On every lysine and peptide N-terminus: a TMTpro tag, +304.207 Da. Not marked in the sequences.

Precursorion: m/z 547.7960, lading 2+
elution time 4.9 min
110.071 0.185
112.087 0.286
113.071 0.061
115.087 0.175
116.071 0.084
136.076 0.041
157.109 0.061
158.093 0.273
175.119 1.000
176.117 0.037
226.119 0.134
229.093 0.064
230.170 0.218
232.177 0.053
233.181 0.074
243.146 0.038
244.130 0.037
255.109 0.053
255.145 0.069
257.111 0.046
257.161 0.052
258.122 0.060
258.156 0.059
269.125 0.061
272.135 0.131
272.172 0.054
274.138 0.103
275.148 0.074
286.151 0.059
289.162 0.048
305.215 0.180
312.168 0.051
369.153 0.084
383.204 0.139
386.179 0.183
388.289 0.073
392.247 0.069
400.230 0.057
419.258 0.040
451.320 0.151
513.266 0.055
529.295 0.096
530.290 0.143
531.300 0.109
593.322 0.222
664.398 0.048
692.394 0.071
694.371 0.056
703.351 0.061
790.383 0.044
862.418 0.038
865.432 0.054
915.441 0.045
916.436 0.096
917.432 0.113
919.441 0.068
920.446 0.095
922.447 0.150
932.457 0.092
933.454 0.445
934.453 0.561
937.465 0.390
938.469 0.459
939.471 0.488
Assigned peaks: 112.087 is imm. R-NH3 | 157.109 is y1-H2O | 158.093 is y1-NH3 | 175.119 is y1 | 226.119 is int(SGV-H2O) | 244.130 is int(SGV) | 272.135 is y2-NH3 | 289.162 is y2 | 305.215 is cleaved tag | 386.179 is y3-NH3 | 392.247 is b1 | 593.322 is b4 | 664.398 is a5 | 692.394 is b5 | 703.351 is y7
Ranking:
1) SGSGVNNR | firm, 99%
Formula: C37[13C]7H76N14[15N]2O16
Calculated monoisotopic mass: 1093.5801 Da
Precursor error: -2.4 ppm
Intensity explained: 32%
Backbone bonds with an ion: 5 of 7
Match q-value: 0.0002
Protein: Golgi SNAP receptor complex member 1 (GOSR1, O95249)
Location: 151-158
Neutral mass: 1093.577 Da
Order not fixed by the main ion series: G2-G4

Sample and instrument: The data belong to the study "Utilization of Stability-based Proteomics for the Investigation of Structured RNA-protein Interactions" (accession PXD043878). The sample material stems from Homo sapiens. The proteins underwent trypsin digestion. Fragmentation: HCD; instrument: Orbitrap Exploris 480.